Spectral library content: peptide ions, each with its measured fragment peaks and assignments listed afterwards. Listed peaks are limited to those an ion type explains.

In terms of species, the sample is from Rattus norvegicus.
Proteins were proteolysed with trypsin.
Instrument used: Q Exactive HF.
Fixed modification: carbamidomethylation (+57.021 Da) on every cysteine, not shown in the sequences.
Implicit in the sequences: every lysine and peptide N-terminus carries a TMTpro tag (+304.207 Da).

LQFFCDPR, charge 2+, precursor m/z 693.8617
112.0868|13 Imm-R-NH3
120.0807|59 Imm-F
158.0923|22 y1-NH3
175.1188|175 y1
254.1611|30 y2-H2O
255.1451|80 y2-NH3
272.1716|1000 y2
305.2143|38 whole tag
390.3035|37 a1
418.2984|100 b1
546.3569|75 b2
665.4308|25 a3
812.4989|15 a4
840.4933|30 b4
1000.5241|16 b5
1115.5513|185 b6
1386.7092|37 precursor
Estimated confidence: 99%